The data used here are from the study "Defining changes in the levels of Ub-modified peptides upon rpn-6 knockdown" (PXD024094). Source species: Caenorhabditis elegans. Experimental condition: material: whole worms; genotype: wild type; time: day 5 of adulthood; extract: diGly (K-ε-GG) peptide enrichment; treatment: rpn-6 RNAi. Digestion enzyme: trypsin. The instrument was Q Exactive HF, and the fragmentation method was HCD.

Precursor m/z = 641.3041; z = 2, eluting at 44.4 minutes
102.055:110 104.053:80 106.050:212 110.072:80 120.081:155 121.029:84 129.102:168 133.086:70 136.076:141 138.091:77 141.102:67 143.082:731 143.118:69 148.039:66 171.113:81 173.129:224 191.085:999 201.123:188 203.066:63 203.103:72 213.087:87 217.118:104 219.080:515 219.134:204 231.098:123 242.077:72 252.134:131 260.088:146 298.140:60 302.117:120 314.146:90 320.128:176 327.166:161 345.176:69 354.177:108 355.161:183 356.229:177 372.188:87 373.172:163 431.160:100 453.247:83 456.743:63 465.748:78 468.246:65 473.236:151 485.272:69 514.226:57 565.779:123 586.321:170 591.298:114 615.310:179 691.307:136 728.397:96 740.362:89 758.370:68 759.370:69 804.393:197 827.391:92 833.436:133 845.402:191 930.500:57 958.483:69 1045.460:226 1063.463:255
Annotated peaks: 102.055: immonium E, 104.053: immonium M, 106.050: y1, 143.118: internal-IG-CO, 171.113: internal-IG, 191.085: a2, 201.123: y2-H2O, 203.066: internal-DS, 203.103: internal-TE-CO, 213.087: internal-TE-H2O, 219.080: b2, 219.134: y2, 231.098: internal-TE, 242.077: internal-GDS-H2O, 260.088: internal-GDS, 302.117: b3-H2O, 320.128: b3, 354.177: internal-EK[+114.0429]-H2O, 356.229: internal-K[+114.0429]I, 372.188: internal-EK[+114.0429], 373.172: internal-IGDS, 431.160: b4-H2O, 473.236: internal-TEK[+114.0429], 485.272: internal-EK[+114.0429]I, 586.321: internal-TEK[+114.0429]I, 591.298: y6, 691.307: b5, 804.393: b6, 833.436: y7, 1045.460: b9-H2O, 1063.463: b9
Rank 1: SMTEK[+114.0429]IGDSIS [very strong]
Elemental formula: C51H88N14O22S; Calculated mass: 1280.5918 Da; Precursor mass error: +1.4 ppm; Share of listed intensity explained: 57%; Bonds covered: 7 of 10; Protein match: Plant Late Embryo Abundant (LEA) related (lea-1, H2FLL1); Location: 502-512; Protein's organism: Caenorhabditis elegans; Residues whose order the peaks leave open: S1-M2, G7-S9